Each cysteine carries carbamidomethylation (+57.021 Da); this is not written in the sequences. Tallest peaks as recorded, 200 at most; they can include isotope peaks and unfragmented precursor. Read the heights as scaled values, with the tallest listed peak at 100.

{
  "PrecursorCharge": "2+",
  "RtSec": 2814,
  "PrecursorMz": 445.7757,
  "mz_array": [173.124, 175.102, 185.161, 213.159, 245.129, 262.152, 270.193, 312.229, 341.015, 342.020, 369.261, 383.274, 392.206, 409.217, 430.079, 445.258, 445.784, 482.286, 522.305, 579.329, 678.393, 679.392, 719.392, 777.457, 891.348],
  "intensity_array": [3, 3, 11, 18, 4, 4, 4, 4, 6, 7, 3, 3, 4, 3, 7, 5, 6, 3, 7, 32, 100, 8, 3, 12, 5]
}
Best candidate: LVVGLFSR
Posterior probability: 99%
Modifications: none; Formula: C42H71N11O10; Precursor mass error: -1.9 ppm; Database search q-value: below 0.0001; Source protein: Probable N-acetyltransferase family 8 member 5 (Nat8f5, Q9QXS8); Residues: 16-23; Organism: Mus musculus; Observed mass: 889.537 Da
Assigned peaks: 213.159 (b2) | 245.129 (y2-NH3) | 262.152 (y2) | 312.229 (b3) | 409.217 (y3) | 522.305 (y4) | 579.329 (y5) | 678.393 (y6) | 679.392 (y6 isotope) | 777.457 (y7)

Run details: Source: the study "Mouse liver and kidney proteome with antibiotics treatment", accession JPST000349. The biological source of the sample is Mus musculus. The digesting enzyme was trypsin. Mass spectrometer: TripleTOF 5600.